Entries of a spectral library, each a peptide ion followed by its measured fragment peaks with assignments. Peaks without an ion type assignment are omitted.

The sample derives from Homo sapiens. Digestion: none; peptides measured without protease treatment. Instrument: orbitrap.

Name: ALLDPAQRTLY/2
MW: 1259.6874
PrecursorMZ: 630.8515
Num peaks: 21
101.071 3 immonium Q
136.075 34 immonium Y
157.133 26 a2
182.081 20 y1
185.128 21 b2
187.144 4 internal-TL-CO
201.124 2 internal-LD-CO
215.139 2 internal-TL
229.118 3 internal-LD
295.163 1 y2
298.214 2 b3
342.202 3 internal-LLD
413.238 3 b4
552.307 1 y4
667.386 1 internal-PAQRTL
680.372 2 y5
751.409 5 y6
848.466 100 y7
963.495 15 y8
1076.579 5 y9
1079.631 2 b10
Conf.: almost certain, 99%

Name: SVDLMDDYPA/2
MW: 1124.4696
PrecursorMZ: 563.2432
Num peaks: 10
86.097 45 immonium L/I
136.076 80 immonium Y
159.113 63 a2
187.107 7 b2
661.284 8 b6
776.310 20 b7
824.342 32 y7
921.357 5 b8-H2O
939.372 32 b8
1125.473 100 precursor
Conf.: highly likely, 95%

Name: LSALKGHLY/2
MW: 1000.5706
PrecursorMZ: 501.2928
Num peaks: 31
84.081 6 immonium K-NH3
86.097 100 immonium L/I
110.071 5 immonium H
131.081 2 internal-SA-CO
136.076 20 immonium Y
159.077 3 internal-SA
173.128 12 a2
182.081 11 y1
183.112 9 b2-H2O
195.087 6 internal-GH
201.123 11 b2
251.149 2 internal-HL
254.149 12 b3-H2O
272.159 4 b3
295.165 8 y2
308.171 7 internal-GHL
365.716 2 y6++
410.757 2 b8++
432.223 4 y3
436.269 7 internal-LKGH
489.244 9 y4
617.340 18 y5
679.424 12 a7
689.408 2 b7-H2O
707.420 45 b7
730.427 11 y6
792.510 10 a8
801.459 24 y7
820.504 2 b8
888.492 41 y8
1001.582 17 precursor
Conf.: almost certain, 99%

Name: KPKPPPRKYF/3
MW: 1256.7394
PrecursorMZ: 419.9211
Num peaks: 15
120.081 20 immonium F
136.076 3 immonium Y
166.086 5 y1
209.127 1 b2-NH3
226.155 14 b2
336.240 1 b3-H2O
414.243 3 precursor-NH3+++
516.804 3 y8++
576.361 2 internal-PPPRK
710.400 9 y5
807.448 28 y6
887.474 1 y7-NH3
904.501 100 y7
1129.647 4 y9
1257.743 20 precursor
Conf.: almost certain, 99%

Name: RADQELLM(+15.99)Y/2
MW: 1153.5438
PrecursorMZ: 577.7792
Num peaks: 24
86.096 93 immonium L/I
102.055 2 immonium E
136.075 62 immonium Y
182.081 71 y1
199.179 16 internal-LL-CO
227.176 5 internal-LL
244.095 4 internal-DQ
261.126 7 internal-LM(+15.99)
265.118 30 y2-CH4SO
300.638 3 b5++
311.106 3 y2-H2O
329.116 39 y2
343.174 17 b3
357.184 5 b6++
378.204 3 y3-CH4SO
471.231 4 b4
600.272 68 b5
685.367 17 a6
713.357 100 b6
798.446 48 a7
808.429 5 b7-H2O
826.442 97 b7
909.477 5 b8-CH4SO
973.472 11 b8
Conf.: almost certain, 99%